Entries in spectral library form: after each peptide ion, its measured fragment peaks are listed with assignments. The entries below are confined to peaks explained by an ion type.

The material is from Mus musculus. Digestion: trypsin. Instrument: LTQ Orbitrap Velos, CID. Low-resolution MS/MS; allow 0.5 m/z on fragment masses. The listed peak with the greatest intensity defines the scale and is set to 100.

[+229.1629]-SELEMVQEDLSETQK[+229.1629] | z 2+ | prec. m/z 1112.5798
376.27	20	y1
446.31	21	b2
559.43	36	b3
605.45	27	y3
688.34	62	b4
689.36	15	b4 isotope
734.50	23	y4
819.43	37	b5
918.51	67	b6
934.44	100	y6
1046.57	34	b7
1049.33	28	y7
1178.52	18	y8
1290.50	66	b9
1306.59	59	y9
1307.63	48	y9 isotope
1405.65	30	y10
1536.76	14	y11
Confidence in the match: 99%

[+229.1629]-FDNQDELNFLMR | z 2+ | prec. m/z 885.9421
349.28	7	a1
377.25	9	b1
492.26	63	b2
493.12	6	b2 isotope
680.31	9	y5
734.41	12	b4
793.43	31	y6
794.47	6	y6 isotope
849.37	95	b5
850.39	16	b5 isotope
877.30	63	p-H2O^2
904.42	9	y7-H2O
922.44	100	y7
923.46	17	y7 isotope
978.43	35	b6
979.39	5	b6 isotope
1037.55	18	y8
1038.58	9	y8 isotope
1091.45	13	b7
1165.62	8	y9
1205.45	25	b8
1262.64	7	y10-NH3
1279.51	87	y10
1280.52	12	y10 isotope
1352.57	18	b9
1394.60	22	y11
1465.71	10	b10
1596.67	15	b11
1597.68	6	b11 isotope
Confidence in the match: 99%

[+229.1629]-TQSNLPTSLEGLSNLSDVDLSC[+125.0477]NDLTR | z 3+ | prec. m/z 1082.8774
773.41	62	b5
774.51	23	b5 isotope
846.37	34	y6
847.42	13	y6 isotope
893.24	85	b15^2
933.37	88	y7
934.37	42	y7 isotope
971.48	13	b7
1043.76	45	b18^2
1046.39	18	y8
1058.44	13	b8
1157.82	100	b20^2
1161.45	68	y9
1162.42	37	y9 isotope
1171.55	16	b9
1172.61	13	b9 isotope
1201.34	14	b21^2
1300.63	21	b10
1357.69	11	b11
1375.50	10	y11
1429.75	10	b24^2
1449.83	55	y26-H2O^2
1462.57	21	y12
1463.61	13	y12 isotope
1470.72	25	b12
1471.75	22	b12 isotope
Confidence in the match: 99%

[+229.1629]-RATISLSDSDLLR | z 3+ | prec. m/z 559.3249
175.19	6	y1
401.28	30	y3
436.34	11	b6^2
479.95	8	b7^2
494.21	36	y9-H2O^2
537.31	61	b8^2
541.31	26	b3-NH3
553.35	19	p-H2O^3
603.35	30	y5
638.37	100	b10^2
694.92	24	b11^2
718.38	10	y6
751.40	16	b12^2
805.37	20	y7
Confidence in the match: 99%

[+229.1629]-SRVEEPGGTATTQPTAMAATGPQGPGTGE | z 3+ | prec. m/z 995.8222
460.27	3	y5
571.98	8	b9^2
607.54	12	b10^2
658.03	8	b11^2
708.58	21	b12^2
742.32	4	y8
772.59	100	b13^2
799.36	13	y9
800.38	3	y9 isotope
900.39	7	y10
901.38	5	y10 isotope
907.16	19	b16^2
963.69	19	b17-H2O^2
971.40	9	y11
972.39	17	b17^2
1008.32	25	b18^2
1042.51	9	y12
1043.72	37	b19^2
1094.30	46	b20^2
1122.86	16	b21^2
1173.43	7	y13
1174.52	4	y13 isotope
1235.40	29	b23^2
1254.99	10	b24-H2O^2 or b24-NH3^2
1264.03	29	b24^2
1424.64	5	y16-H2O
1442.58	30	y16
1443.56	28	y16 isotope
1570.66	3	y17
Confidence in the match: 99%